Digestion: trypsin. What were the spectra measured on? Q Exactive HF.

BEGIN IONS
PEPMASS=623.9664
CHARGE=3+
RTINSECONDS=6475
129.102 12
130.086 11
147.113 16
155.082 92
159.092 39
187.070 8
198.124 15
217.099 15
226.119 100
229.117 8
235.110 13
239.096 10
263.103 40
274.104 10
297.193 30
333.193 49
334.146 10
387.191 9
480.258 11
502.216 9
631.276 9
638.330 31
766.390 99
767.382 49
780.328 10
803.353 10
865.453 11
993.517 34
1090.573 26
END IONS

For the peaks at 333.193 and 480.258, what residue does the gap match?
Subtraction gives 147.065, which matches the residue mass of phenylalanine (F) (147.068).

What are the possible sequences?
1. FDASDLMPGAVGAGTFWK 99%

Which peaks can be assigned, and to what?
internal-PGA: 226.119
y7: 766.390
internal-PG: 155.082
y2: 333.193
b2: 263.103
immonium W: 159.092
y10: 993.517
y5: 638.330
y11: 1090.573
y1: 147.113
a2: 235.110
y1-H2O: 129.102
y8: 865.453
y3: 480.258
y1-NH3: 130.086
internal-DAS: 274.104
b7: 780.328
b6-H2O: 631.276
internal-ASDL: 387.191
internal-DL: 229.117
internal-DA: 187.070